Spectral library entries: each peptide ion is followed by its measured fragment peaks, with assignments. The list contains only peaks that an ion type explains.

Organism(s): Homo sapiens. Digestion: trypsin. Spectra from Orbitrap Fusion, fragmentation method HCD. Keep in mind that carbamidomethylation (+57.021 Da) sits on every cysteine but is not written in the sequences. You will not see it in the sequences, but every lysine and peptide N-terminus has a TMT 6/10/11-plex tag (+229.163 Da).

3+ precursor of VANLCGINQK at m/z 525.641
133.043 183 imm(C(cam))
218.060 45 CG internal
230.170 187 intact tag
243.109 30 NQ internal
244.157 31 y2-NH3^2
301.244 27 a1
309.692 47 y3^2
329.238 74 b1
331.143 26 LCG internal
376.276 501 y1
400.276 101 b2
486.324 69 a3
487.307 89 y2-NH3
504.335 328 y2
514.319 881 b3
599.409 109 a4
601.352 293 y3-NH3
618.378 948 y3
627.403 475 b4
714.439 42 y4-NH3
731.463 53 y4
759.440 79 a5
771.460 121 y5-NH3
787.433 300 b5
788.483 148 y5
816.460 47 a6
827.429 36 b6-NH3
844.456 999 b6
929.544 55 a7
948.513 28 y6
957.540 87 b7
Match probability: 0.99